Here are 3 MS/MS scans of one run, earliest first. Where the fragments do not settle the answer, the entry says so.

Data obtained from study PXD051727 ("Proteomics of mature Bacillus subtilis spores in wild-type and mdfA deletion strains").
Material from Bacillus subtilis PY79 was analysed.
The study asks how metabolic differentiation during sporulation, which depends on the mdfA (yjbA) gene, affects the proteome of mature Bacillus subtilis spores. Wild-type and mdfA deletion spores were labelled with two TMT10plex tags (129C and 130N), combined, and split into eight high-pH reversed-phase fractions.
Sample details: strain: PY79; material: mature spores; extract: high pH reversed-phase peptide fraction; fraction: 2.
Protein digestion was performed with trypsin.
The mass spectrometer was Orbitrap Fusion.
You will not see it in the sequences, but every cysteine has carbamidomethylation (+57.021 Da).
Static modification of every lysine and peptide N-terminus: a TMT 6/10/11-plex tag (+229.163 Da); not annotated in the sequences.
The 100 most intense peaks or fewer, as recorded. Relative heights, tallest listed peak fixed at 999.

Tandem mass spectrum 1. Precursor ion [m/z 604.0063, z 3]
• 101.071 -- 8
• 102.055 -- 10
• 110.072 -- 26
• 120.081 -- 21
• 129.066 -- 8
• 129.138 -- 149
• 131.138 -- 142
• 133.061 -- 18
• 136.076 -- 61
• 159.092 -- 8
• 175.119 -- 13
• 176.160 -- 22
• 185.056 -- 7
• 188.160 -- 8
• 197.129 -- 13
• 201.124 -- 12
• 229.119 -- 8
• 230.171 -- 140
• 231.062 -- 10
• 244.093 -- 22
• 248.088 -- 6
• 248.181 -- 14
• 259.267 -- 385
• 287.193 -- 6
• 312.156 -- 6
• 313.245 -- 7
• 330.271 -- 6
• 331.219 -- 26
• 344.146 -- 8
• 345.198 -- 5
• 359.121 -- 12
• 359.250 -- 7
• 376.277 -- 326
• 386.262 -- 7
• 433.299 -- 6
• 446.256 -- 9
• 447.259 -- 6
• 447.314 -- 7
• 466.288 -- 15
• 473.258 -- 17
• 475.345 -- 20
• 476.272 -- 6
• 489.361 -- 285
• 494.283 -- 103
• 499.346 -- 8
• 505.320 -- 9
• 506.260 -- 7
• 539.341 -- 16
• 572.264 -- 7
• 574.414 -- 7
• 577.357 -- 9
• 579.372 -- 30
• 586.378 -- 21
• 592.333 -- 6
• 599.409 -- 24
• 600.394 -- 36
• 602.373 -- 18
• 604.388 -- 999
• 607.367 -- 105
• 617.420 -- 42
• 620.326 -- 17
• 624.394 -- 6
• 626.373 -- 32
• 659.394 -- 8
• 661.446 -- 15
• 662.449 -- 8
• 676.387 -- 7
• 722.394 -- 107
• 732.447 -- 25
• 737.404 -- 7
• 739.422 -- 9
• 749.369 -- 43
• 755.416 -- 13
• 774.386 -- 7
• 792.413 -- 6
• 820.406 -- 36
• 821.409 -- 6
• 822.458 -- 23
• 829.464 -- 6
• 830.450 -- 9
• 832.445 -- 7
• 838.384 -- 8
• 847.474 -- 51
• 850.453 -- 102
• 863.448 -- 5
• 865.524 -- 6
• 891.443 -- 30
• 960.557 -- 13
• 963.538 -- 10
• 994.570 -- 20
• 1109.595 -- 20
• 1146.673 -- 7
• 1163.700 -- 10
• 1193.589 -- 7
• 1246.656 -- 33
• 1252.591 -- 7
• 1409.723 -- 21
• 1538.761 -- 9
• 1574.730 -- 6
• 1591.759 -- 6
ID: TYIN(deam)QLN(deam)DQIK
Match confidence: 99%
Also possible: none
Cleavages seen: 10 of 10 | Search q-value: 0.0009
Peak annotations: {"376.277": "y1", "489.361": "y2", "129.138": "tag reporter", "131.138": "tag reporter", "230.171": "tag ion", "722.394": "b4", "607.367": "b3", "494.283": "b2", "850.453": "b5", "136.076": "imm. Y", "847.474": "y5", "617.420": "y3", "600.394": "y3-NH3", "579.372": "a3", "331.219": "b1", "732.447": "y4", "599.409": "y3-H2O", "822.458": "a5", "244.093": "N(deam)Q internal", "466.288": "a2", "960.557": "y6", "359.121": "N(deam)DQ internal", "201.124": "IN(deam)-CO internal", "231.062": "N(deam)D internal", "963.538": "b6", "830.450": "y5-NH3", "101.071": "imm. Q", "229.119": "IN(deam) internal", "344.146": "LN(deam)D internal", "359.250": "y1-NH3", "1193.589": "b8", "832.445": "b5-H2O", "476.272": "b2-H2O", "829.464": "y5-H2O"}

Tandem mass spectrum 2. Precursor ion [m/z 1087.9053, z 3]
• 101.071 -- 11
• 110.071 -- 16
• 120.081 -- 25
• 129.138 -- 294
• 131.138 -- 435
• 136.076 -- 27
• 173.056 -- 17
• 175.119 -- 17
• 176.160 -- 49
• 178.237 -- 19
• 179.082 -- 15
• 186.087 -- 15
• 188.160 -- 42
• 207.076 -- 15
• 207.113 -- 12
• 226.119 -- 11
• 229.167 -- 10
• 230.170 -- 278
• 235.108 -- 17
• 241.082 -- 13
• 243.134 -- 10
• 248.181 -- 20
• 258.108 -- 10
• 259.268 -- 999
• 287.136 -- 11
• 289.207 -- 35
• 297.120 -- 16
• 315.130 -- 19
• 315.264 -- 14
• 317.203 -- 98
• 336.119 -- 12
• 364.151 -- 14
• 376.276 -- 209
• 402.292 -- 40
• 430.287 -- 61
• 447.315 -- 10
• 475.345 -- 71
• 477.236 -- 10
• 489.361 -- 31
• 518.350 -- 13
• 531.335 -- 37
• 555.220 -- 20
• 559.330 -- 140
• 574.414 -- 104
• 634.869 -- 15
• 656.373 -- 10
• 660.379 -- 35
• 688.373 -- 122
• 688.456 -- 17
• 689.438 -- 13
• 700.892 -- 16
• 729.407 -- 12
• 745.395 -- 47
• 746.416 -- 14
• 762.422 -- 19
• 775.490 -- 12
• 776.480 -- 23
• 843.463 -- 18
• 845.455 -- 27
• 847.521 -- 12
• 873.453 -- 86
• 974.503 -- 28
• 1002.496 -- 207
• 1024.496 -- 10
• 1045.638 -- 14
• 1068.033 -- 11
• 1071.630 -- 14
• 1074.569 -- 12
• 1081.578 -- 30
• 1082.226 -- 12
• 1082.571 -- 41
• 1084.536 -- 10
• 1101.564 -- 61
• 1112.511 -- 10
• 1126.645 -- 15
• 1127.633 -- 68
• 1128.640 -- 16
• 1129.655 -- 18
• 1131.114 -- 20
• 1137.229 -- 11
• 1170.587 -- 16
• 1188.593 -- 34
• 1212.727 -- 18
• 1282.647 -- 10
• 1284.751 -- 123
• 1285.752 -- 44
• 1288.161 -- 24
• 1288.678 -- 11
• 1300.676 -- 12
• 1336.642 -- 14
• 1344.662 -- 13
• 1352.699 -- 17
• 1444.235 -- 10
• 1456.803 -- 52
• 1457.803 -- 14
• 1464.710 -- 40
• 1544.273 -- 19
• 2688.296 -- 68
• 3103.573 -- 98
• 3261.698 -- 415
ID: SLEEGQEVSFEIVEGNRGPQASN(deam)VVK
Match confidence: 65%
Also possible: SLEEGQEVSFEIVEGN(deam)RGPQASNVVK (prob. 30%)
Peak annotations under the best match: {"131.138": "tag reporter", "3261.698": "p", "129.138": "tag reporter", "230.170": "tag ion", "376.276": "y1", "1002.496": "b7", "559.330": "b3", "688.373": "b4", "574.414": "y3", "317.203": "b1", "873.453": "b6", "475.345": "y2", "2688.296": "b23", "430.287": "b2", "1101.564": "b8", "1456.803": "y12", "745.395": "b5", "1464.710": "b11", "402.292": "a2", "531.335": "a3", "289.207": "a1", "660.379": "a4", "1188.593": "b9", "974.503": "a7", "845.455": "a6", "120.081": "imm. F", "776.480": "y5", "315.130": "EGQ internal", "297.120": "EGQ-H2O internal", "1170.587": "b9-H2O", "634.869": "y10-NH3²⁺", "1457.803": "y12 iso1", "364.151": "SFE internal", "689.438": "y4", "1344.662": "b23²⁺", "1082.226": "p-NH3³⁺", "287.136": "QAS internal", "101.071": "imm. Q", "1084.536": "b8-NH3", "477.236": "SFEI internal"}

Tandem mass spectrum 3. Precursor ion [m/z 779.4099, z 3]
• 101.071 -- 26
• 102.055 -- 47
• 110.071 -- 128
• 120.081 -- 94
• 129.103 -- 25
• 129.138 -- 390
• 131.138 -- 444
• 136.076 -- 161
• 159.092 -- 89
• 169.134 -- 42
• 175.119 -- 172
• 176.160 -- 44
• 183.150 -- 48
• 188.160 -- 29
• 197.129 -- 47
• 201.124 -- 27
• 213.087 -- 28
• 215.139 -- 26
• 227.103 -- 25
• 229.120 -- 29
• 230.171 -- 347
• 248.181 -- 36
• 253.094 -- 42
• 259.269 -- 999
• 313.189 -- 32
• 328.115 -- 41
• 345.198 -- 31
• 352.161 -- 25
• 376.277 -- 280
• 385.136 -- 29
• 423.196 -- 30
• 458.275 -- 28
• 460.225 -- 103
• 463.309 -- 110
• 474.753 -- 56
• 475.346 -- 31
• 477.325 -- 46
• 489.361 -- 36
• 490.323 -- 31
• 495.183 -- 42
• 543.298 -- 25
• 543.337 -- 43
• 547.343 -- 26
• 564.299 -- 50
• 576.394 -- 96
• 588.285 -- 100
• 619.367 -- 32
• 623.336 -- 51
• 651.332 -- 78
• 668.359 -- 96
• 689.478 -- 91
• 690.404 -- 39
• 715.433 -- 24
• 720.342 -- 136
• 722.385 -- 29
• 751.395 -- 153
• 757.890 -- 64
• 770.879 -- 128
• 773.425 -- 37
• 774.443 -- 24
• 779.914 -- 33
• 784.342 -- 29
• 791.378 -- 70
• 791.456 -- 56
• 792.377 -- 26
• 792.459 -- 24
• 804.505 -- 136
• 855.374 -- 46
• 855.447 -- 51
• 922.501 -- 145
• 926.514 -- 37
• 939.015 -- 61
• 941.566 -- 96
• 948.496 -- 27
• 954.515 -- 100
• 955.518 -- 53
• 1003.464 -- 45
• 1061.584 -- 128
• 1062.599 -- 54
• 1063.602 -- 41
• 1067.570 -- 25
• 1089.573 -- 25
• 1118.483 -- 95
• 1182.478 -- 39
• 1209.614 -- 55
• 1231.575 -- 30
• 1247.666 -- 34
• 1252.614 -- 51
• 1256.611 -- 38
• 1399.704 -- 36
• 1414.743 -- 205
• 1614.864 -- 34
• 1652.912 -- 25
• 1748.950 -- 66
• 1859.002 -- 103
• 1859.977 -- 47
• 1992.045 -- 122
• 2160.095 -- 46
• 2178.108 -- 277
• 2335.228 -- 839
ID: no reliable match